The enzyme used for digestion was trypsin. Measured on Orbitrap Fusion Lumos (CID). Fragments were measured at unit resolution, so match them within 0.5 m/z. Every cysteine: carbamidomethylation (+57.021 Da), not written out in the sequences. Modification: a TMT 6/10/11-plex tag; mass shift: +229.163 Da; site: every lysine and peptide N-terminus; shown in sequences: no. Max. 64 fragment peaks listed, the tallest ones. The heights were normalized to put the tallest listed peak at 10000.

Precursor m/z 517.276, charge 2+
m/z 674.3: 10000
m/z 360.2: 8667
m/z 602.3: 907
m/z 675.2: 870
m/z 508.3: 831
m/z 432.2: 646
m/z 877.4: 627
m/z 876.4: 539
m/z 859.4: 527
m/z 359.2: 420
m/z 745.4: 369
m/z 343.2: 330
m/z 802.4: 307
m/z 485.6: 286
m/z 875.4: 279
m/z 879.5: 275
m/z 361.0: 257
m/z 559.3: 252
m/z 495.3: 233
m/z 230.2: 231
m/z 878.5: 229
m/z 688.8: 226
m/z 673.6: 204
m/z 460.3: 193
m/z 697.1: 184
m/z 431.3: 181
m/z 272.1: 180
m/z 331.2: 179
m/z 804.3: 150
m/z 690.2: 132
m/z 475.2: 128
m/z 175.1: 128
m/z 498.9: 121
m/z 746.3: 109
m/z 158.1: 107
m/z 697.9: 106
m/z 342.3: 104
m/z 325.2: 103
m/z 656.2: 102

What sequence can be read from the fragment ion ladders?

The 2+ precursor at m/z 517.276 corresponds to a neutral mass of 1032.537 Da.

b ions in order from the N-terminus, measured from a proton (1.007):
b1 359.2: +358.2 = E with the terminal +229.16
b2 460.3: +101.1 = T
b3 559.3: +99.0 = V
b4 674.3: +115.0 = D
b5 745.4: +71.1 = A
b6 802.4: +57.0 = G
b7 859.4: +57.0 = G
Going from the last b ion to the whole peptide (MH+ minus water): 156.1 = R

With a calculated mass of 1032.540 Da, ETVDAGGR is the matched peptide.

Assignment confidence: 99%
Peak annotations:
175.1	y1
331.2	a1
343.2	y4-NH3
359.2	b1
360.2	y4
361.0	y4 isotope
432.2	a2
460.3	b2
508.3	precursor-H2O++
559.3	b3
674.3	b4
745.4	b5
746.3	b5 isotope
802.4	b6
859.4	b7